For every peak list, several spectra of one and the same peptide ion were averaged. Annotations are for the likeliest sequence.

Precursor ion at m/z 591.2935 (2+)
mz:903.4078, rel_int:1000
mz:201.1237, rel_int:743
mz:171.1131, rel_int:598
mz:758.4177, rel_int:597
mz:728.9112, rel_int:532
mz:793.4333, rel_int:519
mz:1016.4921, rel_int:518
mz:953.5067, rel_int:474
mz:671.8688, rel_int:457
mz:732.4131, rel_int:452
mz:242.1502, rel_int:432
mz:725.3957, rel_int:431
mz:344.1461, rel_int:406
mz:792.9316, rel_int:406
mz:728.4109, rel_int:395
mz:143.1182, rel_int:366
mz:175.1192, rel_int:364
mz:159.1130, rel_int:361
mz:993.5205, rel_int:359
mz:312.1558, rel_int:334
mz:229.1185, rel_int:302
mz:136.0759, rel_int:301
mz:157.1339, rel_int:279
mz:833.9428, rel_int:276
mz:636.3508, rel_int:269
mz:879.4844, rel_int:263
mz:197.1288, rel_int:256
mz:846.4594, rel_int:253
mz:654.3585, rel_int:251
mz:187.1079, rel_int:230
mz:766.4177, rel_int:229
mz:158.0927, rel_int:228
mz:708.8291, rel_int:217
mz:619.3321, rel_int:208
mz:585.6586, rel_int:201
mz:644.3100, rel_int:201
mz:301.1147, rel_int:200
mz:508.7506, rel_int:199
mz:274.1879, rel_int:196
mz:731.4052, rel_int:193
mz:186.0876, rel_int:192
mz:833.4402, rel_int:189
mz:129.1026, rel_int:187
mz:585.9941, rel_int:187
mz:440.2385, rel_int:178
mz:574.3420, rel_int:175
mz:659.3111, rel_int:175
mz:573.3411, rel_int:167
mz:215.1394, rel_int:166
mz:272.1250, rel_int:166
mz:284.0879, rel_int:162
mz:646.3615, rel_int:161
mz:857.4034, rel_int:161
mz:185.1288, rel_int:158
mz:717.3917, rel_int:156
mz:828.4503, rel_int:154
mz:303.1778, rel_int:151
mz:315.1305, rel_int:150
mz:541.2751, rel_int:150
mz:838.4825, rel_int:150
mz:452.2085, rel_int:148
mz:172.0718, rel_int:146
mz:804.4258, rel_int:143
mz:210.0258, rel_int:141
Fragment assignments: 136.0759 [immonium Y], 158.0927 [y1-NH3], 175.1192 [y1], 187.1079 [a2], 646.3615 [y6], 717.3917 [y7], 804.4258 [y8]
Best candidate: VDYSAGVDISR [fairly confident, 90%]
Calculated mass: 1180.5724 Da
Bond coverage: 4 of 10
From protein: Uncharacterized protein YphG (yphG, P76585)

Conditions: The sample was obtained from Escherichia coli. Fragmentation mode: HCD.